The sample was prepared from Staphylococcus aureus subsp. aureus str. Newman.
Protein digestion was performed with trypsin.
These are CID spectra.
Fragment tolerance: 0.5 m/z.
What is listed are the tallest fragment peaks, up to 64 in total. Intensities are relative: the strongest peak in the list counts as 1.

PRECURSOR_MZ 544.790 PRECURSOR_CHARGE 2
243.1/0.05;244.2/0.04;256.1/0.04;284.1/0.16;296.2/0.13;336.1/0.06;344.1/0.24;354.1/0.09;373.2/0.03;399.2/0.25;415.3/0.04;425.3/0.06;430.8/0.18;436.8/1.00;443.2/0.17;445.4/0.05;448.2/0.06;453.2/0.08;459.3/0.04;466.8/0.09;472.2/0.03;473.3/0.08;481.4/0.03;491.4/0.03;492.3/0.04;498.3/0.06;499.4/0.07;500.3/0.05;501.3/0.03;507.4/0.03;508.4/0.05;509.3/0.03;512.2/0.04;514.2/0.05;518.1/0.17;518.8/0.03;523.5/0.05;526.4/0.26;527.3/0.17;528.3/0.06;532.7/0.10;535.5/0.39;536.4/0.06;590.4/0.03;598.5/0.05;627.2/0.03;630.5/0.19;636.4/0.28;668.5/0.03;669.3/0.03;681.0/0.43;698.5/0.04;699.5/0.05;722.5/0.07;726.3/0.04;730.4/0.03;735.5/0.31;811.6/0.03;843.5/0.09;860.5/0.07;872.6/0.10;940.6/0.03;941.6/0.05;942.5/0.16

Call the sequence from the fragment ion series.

Precursor at m/z 544.790 and 2+, hence neutral mass 1087.565 Da.

y series, read from the C-terminus, beginning at water plus a proton (19.018):
y(n) 473.3: +454.3 = residues left unassigned
y(n) 636.4: +163.1 = Y
y(n) 735.5: +99.1 = V
y(n) 872.6: +137.1 = H
What remains between the final y ion and the whole peptide (MH+)? 216.0 = possibly D + T, or E + S

Reading from the N-terminal end, the b series starts at a proton (1.007):
b(n) 354.1: +353.1 = residues left unassigned
b(n) 453.2: +99.1 = V
b(n) 730.4: +277.2 = possibly N + Y
b(n) 843.5: +113.1 = L/I
b(n) 942.5: +99.0 = V
Final b -> MH+ less water: 128.1 = K/Q

Given the precursor mass, the b ion at 730.4 and the y ion at 473.3 break bonds that are 114.1 apart: N

Putting the steps together: (216.0 Da)HVYNLV(K/Q). This is not a full sequence. L is written for L/I.

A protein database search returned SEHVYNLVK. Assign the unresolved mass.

216.0 Da is SE, whose residues add up to 216.075.
Whole peptide: calculated 1087.566 Da, measured 1087.565.

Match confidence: 0.99
Peak assignments: 436.8 (y7++); 535.5 (parent-H2O++); 735.5 (y6); 636.4 (y5); 942.5 (b8); 872.6 (y7); 354.1 (b3); 843.5 (b7); 453.2 (b4); 473.3 (y4); 336.1 (b3-H2O); 425.3 (a4); 730.4 (b6)